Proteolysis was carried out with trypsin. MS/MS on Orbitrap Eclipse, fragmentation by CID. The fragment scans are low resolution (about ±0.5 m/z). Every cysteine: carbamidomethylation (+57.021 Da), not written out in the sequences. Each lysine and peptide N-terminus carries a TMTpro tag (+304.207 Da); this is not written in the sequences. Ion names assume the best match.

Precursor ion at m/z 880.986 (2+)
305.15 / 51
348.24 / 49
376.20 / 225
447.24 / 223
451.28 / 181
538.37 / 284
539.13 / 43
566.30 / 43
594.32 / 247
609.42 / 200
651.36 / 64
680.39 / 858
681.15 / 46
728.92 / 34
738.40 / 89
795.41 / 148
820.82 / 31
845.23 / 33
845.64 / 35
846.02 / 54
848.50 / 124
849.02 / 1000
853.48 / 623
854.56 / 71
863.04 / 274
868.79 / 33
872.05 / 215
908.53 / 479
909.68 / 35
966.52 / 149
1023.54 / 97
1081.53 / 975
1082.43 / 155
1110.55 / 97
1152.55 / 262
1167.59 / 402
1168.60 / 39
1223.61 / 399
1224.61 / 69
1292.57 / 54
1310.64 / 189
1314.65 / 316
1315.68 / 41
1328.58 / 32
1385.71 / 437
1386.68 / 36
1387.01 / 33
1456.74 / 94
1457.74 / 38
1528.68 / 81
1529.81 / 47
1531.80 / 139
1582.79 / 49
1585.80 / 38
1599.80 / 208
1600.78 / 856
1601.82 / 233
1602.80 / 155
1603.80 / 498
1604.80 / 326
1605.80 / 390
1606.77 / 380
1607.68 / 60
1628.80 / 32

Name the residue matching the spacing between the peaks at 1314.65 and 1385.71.
They sit 71.06 apart, and that matches alanine (A) (residue mass 71.04).

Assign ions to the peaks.
1081.53 b8+, 680.39 y4+, 853.48 b6+, 908.53 y6+, 1385.71 y11+, 1167.59 y9+, 1223.61 b10+, 1314.65 y10+, 538.37 y2+, 1152.55 b9+, 594.32 b3+, 376.20 b1+, 447.24 b2+, 872.05 precursor-H2O++, 609.42 y3+, 1310.64 b11+, 451.28 y1+, 1082.43 b8+ M+1, 966.52 b7+, 795.41 y5+, 1023.54 y7+, 1110.55 y8+, 738.40 b5+, 854.56 b6+ M+1, 1224.61 b10+ M+1, 651.36 b4+, 1292.57 b11-H2O+, 348.24 a1+, 566.30 a3+, 1315.68 y10+ M+1, 1168.60 y9+ M+1, 1386.68 y11+ M+1, 909.68 y6+ M+1

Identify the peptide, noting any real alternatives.
AAFGSDLDAASK (prob. 0.99)